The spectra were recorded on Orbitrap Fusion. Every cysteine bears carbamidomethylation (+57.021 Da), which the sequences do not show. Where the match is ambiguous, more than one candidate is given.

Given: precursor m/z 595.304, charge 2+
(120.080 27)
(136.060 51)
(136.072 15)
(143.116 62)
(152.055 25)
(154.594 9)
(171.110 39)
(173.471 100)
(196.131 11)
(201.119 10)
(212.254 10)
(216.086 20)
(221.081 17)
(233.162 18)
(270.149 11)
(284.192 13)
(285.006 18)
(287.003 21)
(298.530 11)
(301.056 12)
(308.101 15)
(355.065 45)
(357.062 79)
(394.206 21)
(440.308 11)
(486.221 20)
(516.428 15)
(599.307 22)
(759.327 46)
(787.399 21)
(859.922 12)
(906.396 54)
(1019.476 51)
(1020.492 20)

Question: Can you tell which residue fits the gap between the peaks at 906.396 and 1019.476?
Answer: Measured gap 113.080 versus residue mass 113.084: a match to leucine or isoleucine (L/I).

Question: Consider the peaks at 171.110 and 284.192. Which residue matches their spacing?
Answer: Difference 113.082, in line with leucine or isoleucine (L/I) (residue mass 113.084).

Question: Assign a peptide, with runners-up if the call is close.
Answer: AVLFCLSEDK(+8) [0.99]

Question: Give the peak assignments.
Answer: F immonium at 120.080; a2 at 143.116; b2 at 171.110; y2 at 270.149; b3 at 284.192; y4 at 486.221; y5 at 599.307; y6 at 759.327; y7 at 906.396; y8 at 1019.476; y8 M+1 at 1020.492

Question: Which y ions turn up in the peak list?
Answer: y2, y4, y5, y6, y7 and y8.

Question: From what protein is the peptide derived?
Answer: Cofilin-1 (CFL1, P23528), residues 35 to 44.